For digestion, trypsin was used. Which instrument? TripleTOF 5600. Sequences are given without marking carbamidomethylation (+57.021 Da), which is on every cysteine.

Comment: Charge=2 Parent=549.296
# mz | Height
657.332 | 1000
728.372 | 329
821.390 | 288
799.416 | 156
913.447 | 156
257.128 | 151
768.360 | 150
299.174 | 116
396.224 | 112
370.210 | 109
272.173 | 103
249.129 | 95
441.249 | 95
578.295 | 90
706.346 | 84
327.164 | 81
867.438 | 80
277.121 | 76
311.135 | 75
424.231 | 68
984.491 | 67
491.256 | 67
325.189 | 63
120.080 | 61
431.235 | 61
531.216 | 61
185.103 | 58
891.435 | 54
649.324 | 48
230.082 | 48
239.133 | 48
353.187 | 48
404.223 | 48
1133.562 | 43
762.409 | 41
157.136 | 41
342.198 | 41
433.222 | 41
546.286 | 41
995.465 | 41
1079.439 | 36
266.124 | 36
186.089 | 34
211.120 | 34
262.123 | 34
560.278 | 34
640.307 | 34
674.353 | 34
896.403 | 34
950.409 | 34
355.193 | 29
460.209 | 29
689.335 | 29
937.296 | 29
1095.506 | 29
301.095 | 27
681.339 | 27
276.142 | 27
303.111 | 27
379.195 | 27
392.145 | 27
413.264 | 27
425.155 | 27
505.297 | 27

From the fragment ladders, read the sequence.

Neutral precursor mass: 1096.577 Da, from m/z 549.296 at charge 2+.

y ladder, read from the C-terminal end, beginning with water plus a proton (19.018):
y? 431.235: +412.217 = an open gap
y? 560.278: +129.043 = E
y? 657.332: +97.054 = P
y? 728.372: +71.040 = A
y? 799.416: +71.044 = A
y? 913.447: +114.031 = N
y? 984.491: +71.044 = A
Beyond the last y ion, up to the whole peptide (MH+): 113.09 = L/I

Series: b; read from: N-terminus; start: a proton (1.007):
b? 299.174: +298.167 = an open gap
b? 370.210: +71.036 = A
b? 441.249: +71.039 = A

Together the steps give LANAAPE<gap 412.217>, with each open stretch written as its mass. Any L could be I.

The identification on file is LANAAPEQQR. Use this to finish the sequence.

412.217: QQR, 412.218 by calculation
The whole peptide comes to 1096.563 Da, against 1096.577 measured.

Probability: 99%
Peak assignments: y_3 431.235 | y_4 560.278 | y_5 657.332 | y_6 728.372 | y_7 799.416 | y_8 913.447 | y_9 984.491 | b_3 299.174 | b_4 370.210 | b_5 441.249 | y_5-NH3 640.307 | b_4-NH3 353.187 | b_7-H2O 649.324 | a_2 157.136 | internal AN 186.089